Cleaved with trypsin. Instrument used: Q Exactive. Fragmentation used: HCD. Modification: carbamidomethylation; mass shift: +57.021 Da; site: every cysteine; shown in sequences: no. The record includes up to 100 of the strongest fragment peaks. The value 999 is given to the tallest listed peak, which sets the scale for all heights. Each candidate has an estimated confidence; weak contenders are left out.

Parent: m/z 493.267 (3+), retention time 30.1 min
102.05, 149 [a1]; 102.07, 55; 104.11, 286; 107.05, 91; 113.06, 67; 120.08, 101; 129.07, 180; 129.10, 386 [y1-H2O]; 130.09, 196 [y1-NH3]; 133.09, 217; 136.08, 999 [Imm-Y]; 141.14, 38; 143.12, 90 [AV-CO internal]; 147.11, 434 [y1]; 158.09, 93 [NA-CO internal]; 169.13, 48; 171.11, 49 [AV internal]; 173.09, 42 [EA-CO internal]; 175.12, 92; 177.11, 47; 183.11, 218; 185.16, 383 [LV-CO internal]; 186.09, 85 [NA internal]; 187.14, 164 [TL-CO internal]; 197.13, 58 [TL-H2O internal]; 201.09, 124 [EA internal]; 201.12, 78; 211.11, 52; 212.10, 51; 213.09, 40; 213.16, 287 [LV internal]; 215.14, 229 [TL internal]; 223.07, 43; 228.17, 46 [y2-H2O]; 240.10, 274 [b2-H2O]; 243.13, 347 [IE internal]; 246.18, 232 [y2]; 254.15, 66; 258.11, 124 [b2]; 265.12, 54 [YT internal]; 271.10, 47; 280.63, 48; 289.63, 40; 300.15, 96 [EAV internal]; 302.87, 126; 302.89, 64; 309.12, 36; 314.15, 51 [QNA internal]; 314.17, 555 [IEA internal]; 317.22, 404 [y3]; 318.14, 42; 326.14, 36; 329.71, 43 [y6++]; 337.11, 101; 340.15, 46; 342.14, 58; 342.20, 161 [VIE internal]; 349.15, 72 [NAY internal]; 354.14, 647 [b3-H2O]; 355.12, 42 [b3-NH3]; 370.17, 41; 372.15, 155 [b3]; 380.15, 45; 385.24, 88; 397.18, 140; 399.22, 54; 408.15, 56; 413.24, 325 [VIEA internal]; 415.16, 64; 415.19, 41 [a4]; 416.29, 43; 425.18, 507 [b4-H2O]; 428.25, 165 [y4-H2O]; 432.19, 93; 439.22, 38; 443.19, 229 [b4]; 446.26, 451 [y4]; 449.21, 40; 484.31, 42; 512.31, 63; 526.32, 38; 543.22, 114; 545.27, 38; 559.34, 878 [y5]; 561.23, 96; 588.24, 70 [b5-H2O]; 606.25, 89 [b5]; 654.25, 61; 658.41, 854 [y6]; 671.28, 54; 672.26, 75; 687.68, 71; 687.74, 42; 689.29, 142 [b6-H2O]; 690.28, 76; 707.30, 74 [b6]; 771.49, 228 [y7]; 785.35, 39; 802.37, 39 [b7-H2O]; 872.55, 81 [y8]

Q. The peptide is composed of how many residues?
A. 13 amino acid residues.

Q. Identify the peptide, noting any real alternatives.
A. {"EQNAYTLVIEAVK": 0.99}